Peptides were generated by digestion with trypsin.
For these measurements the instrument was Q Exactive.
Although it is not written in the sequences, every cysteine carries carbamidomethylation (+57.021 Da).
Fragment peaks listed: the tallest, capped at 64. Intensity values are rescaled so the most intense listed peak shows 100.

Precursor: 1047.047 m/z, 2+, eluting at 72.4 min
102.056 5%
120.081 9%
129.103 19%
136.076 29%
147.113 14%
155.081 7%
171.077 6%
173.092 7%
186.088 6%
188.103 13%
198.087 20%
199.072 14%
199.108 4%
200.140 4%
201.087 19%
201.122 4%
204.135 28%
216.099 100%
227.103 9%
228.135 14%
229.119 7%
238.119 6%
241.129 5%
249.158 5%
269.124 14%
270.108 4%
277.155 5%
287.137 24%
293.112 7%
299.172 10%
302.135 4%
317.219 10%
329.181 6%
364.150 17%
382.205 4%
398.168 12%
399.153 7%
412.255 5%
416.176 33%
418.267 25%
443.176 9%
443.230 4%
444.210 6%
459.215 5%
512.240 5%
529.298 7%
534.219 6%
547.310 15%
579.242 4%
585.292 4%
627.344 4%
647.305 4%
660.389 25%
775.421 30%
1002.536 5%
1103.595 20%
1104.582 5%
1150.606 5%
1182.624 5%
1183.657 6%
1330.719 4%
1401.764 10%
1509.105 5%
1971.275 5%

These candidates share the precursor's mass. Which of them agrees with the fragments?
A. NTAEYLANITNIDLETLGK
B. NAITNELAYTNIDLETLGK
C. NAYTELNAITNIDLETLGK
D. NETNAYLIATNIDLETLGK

A, sequence NTAEYLANITNIDLETLGK. How many b and y ions match? 14 for A, 11 for B, 12 for C and 9 for D.

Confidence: 99%
Marked peaks:
147.113: y1 +K
204.135: y2 +G
317.219: y3 +L
418.267: y4 +T
547.310: y5 +E
660.389: y6 +L
775.421: y7 +D
1103.595: y10 +TNI
1330.719: y12 +NI
1401.764: y13 +A
216.099: b2 +NT
287.137: b3 +A
416.176: b4 +E
579.242: b5 +Y
129.103: y1-H2O
529.298: y5-H2O
198.087: b2-H2O
199.072: b2-NH3
269.124: b3-H2O
270.108: b3-NH3
398.168: b4-H2O
399.153: b4-NH3
188.103: a2
155.081: TA-H2O internal
173.092: TA internal
186.088: AN internal
200.140: NI-CO internal
201.087: AE internal
201.122: ID-CO internal
228.135: NI internal
229.119: ID internal
277.155: YL internal
293.112: EY internal
299.172: LAN internal
302.135: TAE internal
329.181: NIT internal
364.150: AEY internal
412.255: LANI internal
444.210: TNID internal
102.056: Imm-E
136.076: Imm-Y